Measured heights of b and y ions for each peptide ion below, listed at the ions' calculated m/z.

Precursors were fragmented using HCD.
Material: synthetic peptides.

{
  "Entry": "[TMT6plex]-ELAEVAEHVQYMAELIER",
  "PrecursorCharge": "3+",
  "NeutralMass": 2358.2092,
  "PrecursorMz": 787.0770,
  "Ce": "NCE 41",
  "mz": [175.1190, 304.1616, 359.2128, 417.2456, 472.2969, 530.3297, 543.3340, 554.7955, 604.3297, 659.3723, 668.3589, 672.3766, 694.8532, 730.4094, 749.8906, 771.4450, 842.4821, 850.9294, 861.4499, 971.5247, 1024.5132, 1108.5836, 1152.5718, 1251.6401, 1388.6991, 1517.7417, 1588.7788],
  "int": [33.01, 6.00, 18.99, 5.00, 18.99, 17.00, 28.00, 36.01, 7.00, 6.00, 11.00, 100.00, 1.00, 13.00, 5.00, 60.99, 60.01, 1.00, 17.00, 79.98, 27.00, 2.00, 37.01, 21.00, 4.00, 1.00, 2.00],
  "annotation": ["y1+", "y2+", "b1+", "y3+", "b2+", "y4+", "b3+", "b8++", "b9++", "y5+", "b10++", "b4+", "y11++", "y6+", "b11++", "b5+", "b6+", "b13++", "y7+", "b7+", "y8+", "b8+", "y9+", "y10+", "y11+", "y12+", "y13+"]
}

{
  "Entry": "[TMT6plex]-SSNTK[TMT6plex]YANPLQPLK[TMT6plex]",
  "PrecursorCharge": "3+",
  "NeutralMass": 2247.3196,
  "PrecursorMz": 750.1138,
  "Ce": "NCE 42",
  "mz": [317.2022, 376.2757, 404.2343, 488.7950, 489.3598, 518.2772, 570.3267, 586.4125, 605.8452, 619.3249, 662.8667, 711.3931, 714.4711, 767.9351, 831.9644, 924.6080, 976.5828, 1139.6461, 1210.6832, 1324.7262],
  "int": [8.00, 54.00, 4.00, 21.00, 14.00, 5.00, 29.00, 100.00, 29.00, 5.00, 91.02, 18.99, 9.00, 10.00, 4.00, 18.01, 4.00, 7.00, 4.00, 8.00],
  "annotation": ["b1+", "y1+", "b2+", "b5++", "y2+", "b3+", "b6++", "y3+", "b7++", "b4+", "b8++", "b9++", "y4+", "b10++", "b11++", "y6+", "b5+", "b6+", "b7+", "b8+"]
}

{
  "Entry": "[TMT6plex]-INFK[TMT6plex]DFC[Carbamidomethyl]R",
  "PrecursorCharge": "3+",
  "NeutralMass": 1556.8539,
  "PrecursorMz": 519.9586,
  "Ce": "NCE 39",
  "mz": [175.1190, 335.1496, 343.2543, 457.2972, 477.7551, 481.3154, 482.2180, 538.8289, 551.2892, 597.2449, 604.3656, 608.3107, 612.3631, 692.3784],
  "int": [27.00, 4.00, 12.00, 11.00, 3.00, 12.00, 52.98, 100.00, 5.00, 5.00, 4.00, 16.00, 15.00, 14.00],
  "annotation": ["y1+", "y2+", "b1+", "b2+", "y5++", "b4++", "y3+", "b5++", "y6++", "y4+", "b3+", "y7++", "b6++", "b7++"]
}

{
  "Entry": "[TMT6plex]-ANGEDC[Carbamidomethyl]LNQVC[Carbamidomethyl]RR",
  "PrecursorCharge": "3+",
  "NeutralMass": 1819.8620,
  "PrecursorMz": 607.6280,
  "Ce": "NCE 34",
  "mz": [175.1190, 301.2073, 553.2713, 601.3143, 610.7848, 716.3412, 760.8383, 823.8824, 876.3719],
  "int": [47.07, 5.88, 100.00, 35.30, 17.65, 47.07, 5.88, 23.54, 17.65],
  "annotation": ["y1+", "b1+", "y8++", "b4+", "y9++", "b5+", "y12++", "b12++", "b6+"]
}

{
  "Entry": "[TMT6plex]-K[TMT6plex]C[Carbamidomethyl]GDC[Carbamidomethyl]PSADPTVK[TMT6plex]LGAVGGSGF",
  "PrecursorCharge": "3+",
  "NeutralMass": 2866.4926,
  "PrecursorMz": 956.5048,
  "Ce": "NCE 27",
  "mz": [166.0863, 223.1077, 310.1397, 424.1827, 460.2572, 523.2511, 540.2725, 587.4281, 588.7990, 594.2882, 632.3149, 651.3097, 667.8335, 709.9139, 725.3470, 764.3937, 773.8734, 824.3972, 873.9314, 894.9883, 919.5071, 1052.5603, 1079.5378, 1109.1024, 1121.6516, 1137.6132, 1173.1317, 1222.6659, 1334.6597, 1418.8204, 1449.6866, 1533.8474],
  "int": [1.00, 2.00, 1.00, 5.00, 37.99, 4.00, 8.00, 1.00, 2.00, 1.00, 6.00, 3.00, 10.00, 8.00, 100.00, 4.00, 1.00, 4.00, 4.00, 3.00, 3.00, 6.00, 2.00, 4.00, 4.00, 2.00, 4.00, 4.00, 1.00, 14.00, 4.00, 1.00],
  "annotation": ["y1+", "y2+", "y3+", "y5+", "b4++", "y6+", "b5++", "b1+", "b6++", "y7+", "b7++", "y8+", "b8++", "y13++", "b9++", "y9+", "b10++", "b11++", "b12++", "y17++", "b4+", "b13++", "b5+", "b14++", "y10+", "b15++", "b16++", "b17++", "b8+", "y13+", "b9+", "y14+"]
}

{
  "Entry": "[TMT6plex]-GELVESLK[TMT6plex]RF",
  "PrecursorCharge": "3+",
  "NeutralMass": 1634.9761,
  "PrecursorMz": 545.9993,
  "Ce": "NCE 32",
  "mz": [166.0863, 287.1917, 322.1874, 340.2263, 416.2343, 440.2843, 504.8056, 529.3184, 554.3398, 610.8818, 628.3867, 657.9053, 675.4031, 757.4293, 844.4614, 879.5613, 1008.6039],
  "int": [3.00, 3.00, 3.00, 1.00, 11.00, 100.00, 3.00, 36.01, 4.00, 14.00, 22.00, 15.00, 3.00, 27.00, 5.00, 2.00, 2.00],
  "annotation": ["y1+", "b1+", "y2+", "y3++", "b2+", "y5++", "y6++", "b3+", "y7++", "y8++", "b4+", "b8++", "y9++", "b5+", "b6+", "y5+", "y6+"]
}

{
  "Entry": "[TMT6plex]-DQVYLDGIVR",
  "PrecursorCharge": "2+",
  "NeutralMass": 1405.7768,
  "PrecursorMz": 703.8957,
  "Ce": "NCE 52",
  "mz": [175.1190, 274.1874, 345.1971, 387.2714, 444.2929, 473.2557, 559.3198, 572.3242, 735.3875, 848.4716, 963.4985, 1020.5200],
  "int": [91.99, 10.00, 100.00, 2.00, 52.98, 93.99, 2.00, 46.00, 15.00, 1.00, 4.00, 1.00],
  "annotation": ["y1+", "y2+", "b1+", "y3+", "y4+", "b2+", "y5+", "b3+", "b4+", "b5+", "b6+", "b7+"]
}

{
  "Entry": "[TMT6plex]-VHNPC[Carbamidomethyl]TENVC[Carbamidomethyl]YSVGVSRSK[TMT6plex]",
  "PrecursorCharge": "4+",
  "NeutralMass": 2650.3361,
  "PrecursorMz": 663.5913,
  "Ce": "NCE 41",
  "mz": [233.6524, 290.6739, 329.2386, 339.2003, 376.2757, 419.2156, 431.7690, 463.3078, 466.2975, 481.3032, 524.8193, 534.2607, 580.3405, 591.2822, 606.3509, 686.3662, 706.4409, 735.9005, 792.9219, 857.4432, 862.5308, 907.9670, 961.5992, 1048.6312],
  "int": [18.01, 75.00, 40.99, 14.00, 23.00, 16.00, 14.00, 14.00, 79.98, 6.00, 34.01, 10.00, 100.00, 8.00, 34.01, 81.01, 6.00, 27.00, 30.00, 13.00, 14.00, 18.99, 6.00, 6.00],
  "annotation": ["b2++", "b3++", "b1+", "b4++", "y1+", "b5++", "y6++", "y2+", "b2+", "y7++", "y8++", "b7++", "b3+", "b8++", "y9++", "y10++", "y4+", "y11++", "y12++", "y13++", "y6+", "y14++", "y7+", "y8+"]
}

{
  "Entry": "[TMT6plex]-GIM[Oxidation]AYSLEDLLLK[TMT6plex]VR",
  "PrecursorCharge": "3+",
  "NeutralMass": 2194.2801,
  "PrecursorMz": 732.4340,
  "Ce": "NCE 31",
  "mz": [175.1190, 274.1874, 287.1917, 316.2263, 372.7683, 400.2757, 429.3103, 485.8524, 543.3658, 547.3112, 607.8871, 618.3483, 631.4453, 664.4291, 707.9452, 744.5293, 781.4116, 789.4769, 824.9954, 857.6134, 868.4436, 898.5131, 955.0551, 961.5573, 981.5276, 1011.0915, 1085.7244, 1110.5703, 1214.7670, 1225.5972, 1338.6813],
  "int": [20.00, 4.00, 5.00, 2.00, 4.00, 8.00, 5.00, 100.00, 20.00, 5.00, 3.00, 7.00, 6.00, 5.00, 5.00, 10.00, 9.00, 4.00, 7.00, 7.00, 7.00, 4.00, 1.00, 7.00, 3.00, 11.00, 5.00, 5.00, 4.00, 24.00, 2.00],
  "annotation": ["y1+", "y2+", "b1+", "y3++", "y4++", "b2+", "y5++", "y6++", "y7++", "b3+", "y8++", "b4+", "y3+", "y9++", "y10++", "y4+", "b5+", "y11++", "y12++", "y5+", "b6+", "y13++", "y14++", "b13++", "b7+", "b14++", "y7+", "b8+", "y8+", "b9+", "b10+"]
}